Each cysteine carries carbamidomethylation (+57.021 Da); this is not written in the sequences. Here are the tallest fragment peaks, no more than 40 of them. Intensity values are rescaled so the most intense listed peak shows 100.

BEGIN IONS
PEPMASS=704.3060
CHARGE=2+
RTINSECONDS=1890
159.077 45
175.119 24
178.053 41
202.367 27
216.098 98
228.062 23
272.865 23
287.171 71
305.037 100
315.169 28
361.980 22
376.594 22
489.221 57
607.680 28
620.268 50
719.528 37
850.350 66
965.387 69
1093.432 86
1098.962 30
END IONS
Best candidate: SAGVQDTEMGPCR
Estimated confidence: almost certain, 99%
Chemical formula: C54H90N18O22S2 | Calculated monoisotopic mass: 1406.5918 Da | Precursor error: +4.0 ppm | Explained intensity: 63% | Bonds covered: 8 of 12 | Species: Homo sapiens | Observed mass: 1406.597 Da | Peptide ends: one end was not made by the enzyme
What each peak is: [(216.098, "b3+"), (1093.432, "y9+"), (287.171, "a4+"), (965.387, "y8+"), (850.350, "y7+"), (489.221, "y4+"), (620.268, "y5+"), (159.077, "b2+"), (315.169, "b4+"), (175.119, "y1+")]

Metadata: The study's record names Homo sapiens and Mus musculus. Recorded for this sample: clinical group: no history of neurological disease; material: cerebrospinal fluid. The proteins were cleaved with trypsin. Instrument used: Q Exactive. Fragmentation used: HCD.